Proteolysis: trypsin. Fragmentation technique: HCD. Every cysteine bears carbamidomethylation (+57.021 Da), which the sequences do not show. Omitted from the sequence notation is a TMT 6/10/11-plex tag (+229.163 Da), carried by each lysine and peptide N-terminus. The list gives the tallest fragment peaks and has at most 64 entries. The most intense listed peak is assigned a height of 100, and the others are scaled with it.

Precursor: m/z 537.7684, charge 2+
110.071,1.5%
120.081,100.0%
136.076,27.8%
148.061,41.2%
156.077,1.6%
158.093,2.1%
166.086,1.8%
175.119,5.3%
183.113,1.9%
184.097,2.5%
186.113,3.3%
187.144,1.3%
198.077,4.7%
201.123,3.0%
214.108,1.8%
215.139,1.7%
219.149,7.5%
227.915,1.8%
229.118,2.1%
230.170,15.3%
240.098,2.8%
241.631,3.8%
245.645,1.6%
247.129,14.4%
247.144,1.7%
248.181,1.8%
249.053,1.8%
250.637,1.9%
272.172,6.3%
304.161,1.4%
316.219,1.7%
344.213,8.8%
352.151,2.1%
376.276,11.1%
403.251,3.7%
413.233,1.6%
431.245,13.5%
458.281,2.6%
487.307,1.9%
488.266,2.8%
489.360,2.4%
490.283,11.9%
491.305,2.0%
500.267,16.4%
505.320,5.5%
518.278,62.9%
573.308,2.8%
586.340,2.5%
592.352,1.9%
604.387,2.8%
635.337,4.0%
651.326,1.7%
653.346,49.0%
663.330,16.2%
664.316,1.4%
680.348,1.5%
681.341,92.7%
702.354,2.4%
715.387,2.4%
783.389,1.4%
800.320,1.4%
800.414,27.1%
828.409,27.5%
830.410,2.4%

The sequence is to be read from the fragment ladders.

In neutral form, the 2+ precursor at m/z 537.7684 has a mass of 1073.522 Da.

b ions in order from the N-terminus, measured from a proton (1.007):
b1 344.213: +343.206 = N with the terminal +229.16
b2 431.245: +87.032 = S
b3 518.278: +87.033 = S
b4 681.341: +163.063 = Y
b5 828.409: +147.068 = F
Step from the last b ion to MH+ less water: 228.11 = possibly D + L/I, or E + V, or M + P (order not shown)

What the steps support is NSSYF[228.11 Da]; they leave the rest open.

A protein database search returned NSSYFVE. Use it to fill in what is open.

228.11: VE, 228.111 by calculation
The whole peptide comes to 1073.523 Da, against 1073.522 measured.

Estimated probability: 0.99
Peak assignments: 120.081 is F immonium, 681.341 is b4, 518.278 is b3, 653.346 is a4, 148.061 is y1, 136.076 is Y immonium, 828.409 is b5, 800.414 is a5, 500.267 is b3-H2O, 663.330 is b4-H2O, 230.170 is intact tag, 247.129 is y2, 431.245 is b2, 490.283 is a3, 344.213 is b1, 219.149 is internal FV-CO, 403.251 is a2, 229.118 is y2-H2O, 316.219 is a1, 247.144 is internal FV, 413.233 is b2-H2O, 664.316 is b4-NH3